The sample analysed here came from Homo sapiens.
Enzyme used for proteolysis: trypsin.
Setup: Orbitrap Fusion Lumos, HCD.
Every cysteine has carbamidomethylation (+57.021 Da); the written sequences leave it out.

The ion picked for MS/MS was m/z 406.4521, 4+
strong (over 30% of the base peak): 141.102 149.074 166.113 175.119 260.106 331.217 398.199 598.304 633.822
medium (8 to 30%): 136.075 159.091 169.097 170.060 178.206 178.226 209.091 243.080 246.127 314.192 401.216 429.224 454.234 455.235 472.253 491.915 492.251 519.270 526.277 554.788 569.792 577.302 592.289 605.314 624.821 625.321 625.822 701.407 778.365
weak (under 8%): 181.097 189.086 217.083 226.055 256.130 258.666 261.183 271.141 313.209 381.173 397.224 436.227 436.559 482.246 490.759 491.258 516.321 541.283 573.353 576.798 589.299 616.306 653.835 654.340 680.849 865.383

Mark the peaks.
175.119 y1
331.217 y2
166.113 y2^2
398.199 y5^2
519.270 y6^2
554.788 y7^2
598.304 y8^2
633.822 y9^2
455.235 y10^3
260.106 b2
313.209 y2-H2O
314.192 y2-NH3
429.224 y3-NH3
592.289 y4-NH3
778.365 y5-NH3
589.299 y8-H2O^2
624.821 y9-H2O^2
243.080 b2-NH3
141.102 PA-CO internal
169.097 PA internal
256.130 PAS internal
401.216 SAK(gg) internal
472.253 ASAK(gg) internal
136.075 Imm-Y
159.091 Imm-W
625.321 y9-H2O^2 13C
625.822 y9-H2O^2 13C2

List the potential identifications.
MQPASAK(gg)WYDRR
Posterior probability: 0.99

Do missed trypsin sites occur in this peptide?
1, C-terminal to R11.

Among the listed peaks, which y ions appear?
y1, y2, y5, y6, y7, y8, y9 and y10.